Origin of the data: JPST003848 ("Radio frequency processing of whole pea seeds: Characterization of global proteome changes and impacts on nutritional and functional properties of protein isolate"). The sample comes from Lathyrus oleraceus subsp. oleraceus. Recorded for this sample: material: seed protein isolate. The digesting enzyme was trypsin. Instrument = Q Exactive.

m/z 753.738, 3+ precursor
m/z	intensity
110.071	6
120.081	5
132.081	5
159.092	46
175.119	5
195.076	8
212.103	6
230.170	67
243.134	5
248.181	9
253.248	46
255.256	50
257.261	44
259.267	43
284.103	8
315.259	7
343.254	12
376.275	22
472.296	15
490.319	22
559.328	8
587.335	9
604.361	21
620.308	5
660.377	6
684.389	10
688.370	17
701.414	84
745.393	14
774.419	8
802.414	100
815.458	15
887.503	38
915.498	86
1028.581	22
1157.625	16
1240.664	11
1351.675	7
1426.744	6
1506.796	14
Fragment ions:
| m/z | ion |
|---|---|
| 159.092 | imm. W |
| 212.103 | NP internal |
| 230.170 | intact tag |
| 243.134 | IE internal |
| 315.259 | a(1) |
| 343.254 | b(1) |
| 376.275 | y(1) |
| 472.296 | b(2) |
| 490.319 | y(2) |
| 559.328 | b(3) |
| 587.335 | y(3)-17 |
| 604.361 | y(3) |
| 660.377 | a(4) |
| 684.389 | y(4)-17 |
| 688.370 | b(4) |
| 701.414 | y(4) |
| 745.393 | b(5) |
| 774.419 | a(6) |
| 802.414 | b(6) |
| 815.458 | y(5) |
| 887.503 | a(7) |
| 915.498 | b(7) |
| 1028.581 | b(8) |
| 1157.625 | b(9) |
| 1240.664 | b(10)-18 |
| 1426.744 | b(11)-18 |
Rank 1: (+229.16)-IESEGGLIETWNPNNK(+229.16), confident
Elemental formula: C94[13C]8H161N23[15N]2O32 | Cleavages seen: 14 of 15 | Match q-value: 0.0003 | Stretches of unproven order: T10-W11